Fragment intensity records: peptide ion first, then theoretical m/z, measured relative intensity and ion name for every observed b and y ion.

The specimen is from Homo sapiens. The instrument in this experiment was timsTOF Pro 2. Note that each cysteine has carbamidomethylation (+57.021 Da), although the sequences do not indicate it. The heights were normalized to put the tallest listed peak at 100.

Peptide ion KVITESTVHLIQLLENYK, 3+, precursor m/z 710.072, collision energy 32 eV
341.255 99 b3
442.302 25 b4
498.280 94 b9^2+
554.822 36 b10^2+
567.332 39 y9^2+
675.393 29 b12^2+
759.425 100 b7
779.430 26 y6
858.493 49 b8
894.481 26 y15^2+
907.488 67 y7
951.023 58 y16^2+
1000.557 12 y17^2+
1020.572 14 y8
1133.656 14 y9

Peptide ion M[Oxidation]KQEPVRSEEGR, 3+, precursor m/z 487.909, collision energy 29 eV
289.132 82 y5^2+
361.183 38 y3
404.196 32 b3
465.244 72 y8^2+
490.226 68 y4
529.765 76 y9^2+
577.258 64 y5
593.794 100 y10^2+
657.842 96 y11^2+
929.480 65 y8

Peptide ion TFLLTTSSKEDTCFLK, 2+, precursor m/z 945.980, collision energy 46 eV
362.207 91 b3
567.296 61 y4
668.344 100 y5
677.387 64 b6
1040.508 18 y8
1214.572 91 y10
1315.620 55 y11
1416.667 39 y12
1529.752 95 y13

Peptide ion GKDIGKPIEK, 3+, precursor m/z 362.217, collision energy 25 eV
243.650 59 y4^2+
276.155 63 y2
301.151 14 b3
389.239 100 y3
414.235 52 b4
486.292 64 y4
599.351 14 b6
614.387 48 y5
671.409 35 y6
696.404 38 b7

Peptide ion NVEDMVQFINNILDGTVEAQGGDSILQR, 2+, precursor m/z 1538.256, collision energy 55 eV
616.378 61 y5
816.356 52 b7
845.448 100 y8
1044.543 48 y10
1530.762 61 b13
1545.750 25 y15

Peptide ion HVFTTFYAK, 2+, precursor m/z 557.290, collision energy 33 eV
237.135 60 b2
381.213 100 y3
384.203 54 b3
528.282 62 y4
586.298 58 b5
629.329 25 y5
730.377 51 y6
733.367 70 b6
877.445 93 y7
896.430 12 b7
976.514 31 y8